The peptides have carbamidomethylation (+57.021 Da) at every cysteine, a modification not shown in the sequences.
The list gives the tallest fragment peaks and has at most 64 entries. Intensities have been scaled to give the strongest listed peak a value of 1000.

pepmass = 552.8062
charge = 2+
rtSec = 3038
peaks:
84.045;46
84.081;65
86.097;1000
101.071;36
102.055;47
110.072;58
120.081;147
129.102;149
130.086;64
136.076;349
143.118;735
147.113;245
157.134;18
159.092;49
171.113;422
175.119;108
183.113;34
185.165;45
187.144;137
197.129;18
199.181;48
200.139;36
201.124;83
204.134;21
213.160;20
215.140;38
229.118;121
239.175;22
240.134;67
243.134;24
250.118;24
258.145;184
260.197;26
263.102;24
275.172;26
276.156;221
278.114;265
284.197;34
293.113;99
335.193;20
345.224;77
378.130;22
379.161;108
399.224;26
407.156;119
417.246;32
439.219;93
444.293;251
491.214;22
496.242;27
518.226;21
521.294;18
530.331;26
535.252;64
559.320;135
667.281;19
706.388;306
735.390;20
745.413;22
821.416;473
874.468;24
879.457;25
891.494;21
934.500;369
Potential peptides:
1) AVIDFDVGLR, 99%
Calculated monoisotopic mass: 1103.5975 Da | Share of listed intensity explained: 59% | Backbone bonds with an ion: 7 of 9 | Protein match: Septum site-determining protein MinD (minD, Q0KFI4) | Protein positions: 35-44 | Taxon: Cupriavidus necator | Neutral mass: 1103.598 Da | Peptide ends: one end was not made by the enzyme
Fragment annotation:
175.119	y1
345.224	y3
444.293	y4
559.320	y5
706.388	y6
821.416	y7
934.500	y8
171.113	b2
284.197	b3
399.224	b4
143.118	a2
185.165	int VI-28
201.124	int ID-28
213.160	int VI
229.118	int ID
263.102	int DF
378.130	int DFD
491.214	int IDFD
86.097	imm. L/I
120.081	imm. F

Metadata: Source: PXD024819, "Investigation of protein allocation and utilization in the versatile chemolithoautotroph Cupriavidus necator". Sample source (organism): Cupriavidus necator H16. The study asks how the chemolithoautotroph Cupriavidus necator H16 allocates its proteome across growth conditions. Cells were grown in chemostats limited by fructose, formate, succinate or ammonium, with the dilution (growth) rate raised stepwise from 0.05 to 0.25 per hour. Steady-state proteomes were quantified label-free and used to constrain a resource balance analysis model. Recorded for this sample: strain: H16 (DSM 428); genome: GCA_000009285.2; material: whole cells; setting: chemostat steady state; medium: minimal medium, ammonium limitation (fructose carbon source); dilution rate: 0.25 per hour. Digestion of the proteins employed trypsin. Fragmentation by HCD; spectra measured on Q Exactive HF.